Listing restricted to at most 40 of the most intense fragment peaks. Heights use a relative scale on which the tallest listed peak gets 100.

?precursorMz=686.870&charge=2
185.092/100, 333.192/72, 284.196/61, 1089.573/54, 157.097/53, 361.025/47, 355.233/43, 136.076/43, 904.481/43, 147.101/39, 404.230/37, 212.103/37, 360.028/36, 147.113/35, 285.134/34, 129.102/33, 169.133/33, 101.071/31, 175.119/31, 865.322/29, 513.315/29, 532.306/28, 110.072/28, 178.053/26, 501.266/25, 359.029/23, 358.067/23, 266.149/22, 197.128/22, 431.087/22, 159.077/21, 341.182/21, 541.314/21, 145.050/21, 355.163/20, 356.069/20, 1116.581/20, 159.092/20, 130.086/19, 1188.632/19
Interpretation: SPVGQGAMLGSQLK (90%)
PTMs: none | Chemical formula: C58H101N17O19S | Backbone bonds with an ion: 6 of 13 | Source protein: Uncharacterized protein (CHLRE_12g489250v5, A0A2K3D268) | Species: Chlamydomonas reinhardtii | Observed mass: 1371.725 Da | Order not shown by the fragments: S1-P2, G6-L9, G10-L13
Fragment matches:
- y1 +K, 147.113
- y5, 532.306
- y9, 904.481
- y11 +GQ, 1089.573
- y12 +V, 1188.632
- b2 +SP, 185.092
- b4 +VG, 341.182
- y1-H2O, 129.102
- y1-NH3, 130.086
- b3-H2O, 266.149
- a2, 157.097
- immonium Q, 101.071

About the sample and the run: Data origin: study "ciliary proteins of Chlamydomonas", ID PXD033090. The biological material was derived from Chlamydomonas reinhardtii. Sample details: strain: 21gr (CC-1690, mt+); genotype: wild type; material: cilia. Cleaved with trypsin. Which instrument and fragmentation? Q Exactive HF and HCD.